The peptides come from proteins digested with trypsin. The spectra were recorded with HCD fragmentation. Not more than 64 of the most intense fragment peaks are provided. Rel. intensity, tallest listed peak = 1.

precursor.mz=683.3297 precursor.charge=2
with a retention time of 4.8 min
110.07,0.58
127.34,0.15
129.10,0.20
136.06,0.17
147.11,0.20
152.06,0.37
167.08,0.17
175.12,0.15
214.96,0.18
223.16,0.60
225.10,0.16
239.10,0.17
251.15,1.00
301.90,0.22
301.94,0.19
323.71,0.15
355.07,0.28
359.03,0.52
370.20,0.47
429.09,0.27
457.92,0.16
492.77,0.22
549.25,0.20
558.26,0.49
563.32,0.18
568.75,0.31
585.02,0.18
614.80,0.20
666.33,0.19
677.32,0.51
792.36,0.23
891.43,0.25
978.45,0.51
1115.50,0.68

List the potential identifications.
* HLHSVDHNHNR (99%)

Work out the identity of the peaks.
| m/z | ion |
|---|---|
| 251.15 | b2 |
| 1115.50 | y9 |
| 223.16 | a2 |
| 110.07 | imm(H) |
| 978.45 | y8 |
| 677.32 | y5 |
| 558.26 | y9(2+) |
| 370.20 | b3-H2O |
| 891.43 | y7 |
| 792.36 | y6 |
| 549.25 | y9-H2O(2+) |
| 614.80 | y10(2+) |
| 225.10 | HS internal |
| 175.12 | y1 |

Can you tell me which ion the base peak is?
m/z 251.15 represents b2, namely the first 2 residues (HL), charge 1+.

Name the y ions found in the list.
y1, y5, y6, y7, y8, y9 and y10.

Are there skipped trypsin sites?
No missed cleavages.

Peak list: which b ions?
b2.